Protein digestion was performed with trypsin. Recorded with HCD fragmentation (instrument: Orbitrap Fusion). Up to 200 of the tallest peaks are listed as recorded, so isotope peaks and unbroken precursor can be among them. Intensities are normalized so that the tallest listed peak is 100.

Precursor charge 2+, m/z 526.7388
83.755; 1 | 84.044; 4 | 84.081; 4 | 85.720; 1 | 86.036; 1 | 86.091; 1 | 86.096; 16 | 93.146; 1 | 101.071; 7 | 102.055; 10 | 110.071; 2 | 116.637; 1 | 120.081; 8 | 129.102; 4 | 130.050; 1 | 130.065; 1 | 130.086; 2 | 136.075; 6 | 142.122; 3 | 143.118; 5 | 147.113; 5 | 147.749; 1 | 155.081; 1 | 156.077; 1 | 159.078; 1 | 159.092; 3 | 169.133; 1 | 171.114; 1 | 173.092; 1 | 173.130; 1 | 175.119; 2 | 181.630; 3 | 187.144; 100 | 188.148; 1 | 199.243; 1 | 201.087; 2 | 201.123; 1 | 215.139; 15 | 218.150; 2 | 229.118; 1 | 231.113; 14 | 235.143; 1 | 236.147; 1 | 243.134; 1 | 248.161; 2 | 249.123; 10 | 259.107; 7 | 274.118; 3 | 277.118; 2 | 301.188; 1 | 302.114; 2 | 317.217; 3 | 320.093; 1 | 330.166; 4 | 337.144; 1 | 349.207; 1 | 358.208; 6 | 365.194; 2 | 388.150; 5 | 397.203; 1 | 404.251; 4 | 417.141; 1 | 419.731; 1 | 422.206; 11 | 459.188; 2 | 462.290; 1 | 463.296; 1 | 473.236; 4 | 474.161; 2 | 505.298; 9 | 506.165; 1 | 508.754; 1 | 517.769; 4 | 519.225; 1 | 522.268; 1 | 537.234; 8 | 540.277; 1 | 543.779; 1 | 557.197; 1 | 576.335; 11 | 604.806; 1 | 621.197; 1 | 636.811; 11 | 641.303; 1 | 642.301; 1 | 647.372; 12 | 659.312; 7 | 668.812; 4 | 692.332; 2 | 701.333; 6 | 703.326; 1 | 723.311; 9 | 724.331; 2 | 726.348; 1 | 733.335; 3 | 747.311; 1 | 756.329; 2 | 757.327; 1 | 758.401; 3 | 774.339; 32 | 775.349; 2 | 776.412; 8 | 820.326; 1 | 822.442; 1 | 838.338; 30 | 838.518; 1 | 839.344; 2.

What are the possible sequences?
- TIDWDGM(ox)AK (0.99)

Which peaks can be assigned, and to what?
84.081  immonium K-17
86.096  immonium L/I
129.102  y1-18
130.086  y1-17
147.113  y1
159.092  immonium W
187.144  a2
188.148  a2 isotope
201.123  y2-17
215.139  b2
218.150  y2
229.118  int ID
274.118  int DW-28
301.188  y3-64
302.114  int DW
320.093  int DGM(ox)
330.166  b3
358.208  y4-64
417.141  int DWD
422.206  y4
473.236  y5-64
474.161  int DWDG
519.225  y5-18
537.234  y5
659.312  y6-64
723.311  y6
774.339  y7-64
775.349  y7-64 isotope
820.326  y7-18
838.338  y7
839.344  y7 isotope
Another precursor seems to contribute: EFEAATSGLK/2 at m/z 526.77, with b2 277.118, y3 317.217, y4 404.251, y5 505.298, y6 576.335, y7 647.372, y8 776.412